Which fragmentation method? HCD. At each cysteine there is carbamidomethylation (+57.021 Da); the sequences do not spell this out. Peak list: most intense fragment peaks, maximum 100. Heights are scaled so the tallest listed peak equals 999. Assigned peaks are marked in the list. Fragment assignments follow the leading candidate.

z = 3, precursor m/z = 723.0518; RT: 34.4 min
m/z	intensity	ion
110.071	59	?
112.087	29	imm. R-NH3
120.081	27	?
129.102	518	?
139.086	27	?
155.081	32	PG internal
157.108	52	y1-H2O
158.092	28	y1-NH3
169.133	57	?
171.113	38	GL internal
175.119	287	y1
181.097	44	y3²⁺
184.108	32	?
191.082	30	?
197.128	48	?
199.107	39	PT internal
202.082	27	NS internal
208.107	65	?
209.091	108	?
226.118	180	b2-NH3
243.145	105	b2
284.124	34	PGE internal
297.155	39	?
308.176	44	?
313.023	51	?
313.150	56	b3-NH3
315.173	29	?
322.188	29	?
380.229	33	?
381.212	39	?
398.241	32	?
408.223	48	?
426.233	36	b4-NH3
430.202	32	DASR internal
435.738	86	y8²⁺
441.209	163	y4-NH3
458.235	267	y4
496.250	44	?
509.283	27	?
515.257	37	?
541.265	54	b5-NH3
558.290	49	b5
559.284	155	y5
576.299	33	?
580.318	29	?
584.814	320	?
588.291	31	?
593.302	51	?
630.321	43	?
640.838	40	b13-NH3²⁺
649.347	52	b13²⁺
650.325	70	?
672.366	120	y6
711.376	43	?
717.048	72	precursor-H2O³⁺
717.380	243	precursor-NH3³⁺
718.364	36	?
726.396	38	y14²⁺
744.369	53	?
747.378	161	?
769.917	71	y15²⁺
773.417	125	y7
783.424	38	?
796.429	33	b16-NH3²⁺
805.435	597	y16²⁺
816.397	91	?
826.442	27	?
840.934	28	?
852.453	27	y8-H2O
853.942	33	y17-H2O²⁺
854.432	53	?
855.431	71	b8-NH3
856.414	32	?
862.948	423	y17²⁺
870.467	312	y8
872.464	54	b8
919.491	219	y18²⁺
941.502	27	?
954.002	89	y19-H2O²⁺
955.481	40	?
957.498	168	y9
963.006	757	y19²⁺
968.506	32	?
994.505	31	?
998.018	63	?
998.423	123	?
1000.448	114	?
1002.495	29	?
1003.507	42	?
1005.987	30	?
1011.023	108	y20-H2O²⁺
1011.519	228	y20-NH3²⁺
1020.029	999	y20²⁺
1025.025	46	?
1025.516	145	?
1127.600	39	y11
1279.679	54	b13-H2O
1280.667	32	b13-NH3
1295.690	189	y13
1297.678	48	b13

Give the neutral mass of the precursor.
2166.134 Da [(m/z − 1.00728) × 3].

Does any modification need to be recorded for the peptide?
None.

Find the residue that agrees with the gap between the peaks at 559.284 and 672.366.
Between the peaks lies a gap of 113.082, matching leucine or isoleucine (L/I), for which the residue mass is 113.084.

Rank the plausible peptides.
#1 KNSLDASRPAGLSPTLTPGER 0.99

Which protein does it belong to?
Transcription cofactor vestigial-like protein 4 (VGLL4, Q14135), residues 137 to 157.

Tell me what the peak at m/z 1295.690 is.
That peak, m/z 1295.690, is y13: the last 13 residues (PAGLSPTLTPGER), charge 1+.

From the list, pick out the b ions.
b2, b5, b8 and b13.

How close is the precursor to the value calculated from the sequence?
The theoretical value, m/z 723.0537, yields a relative error of -2.6 ppm.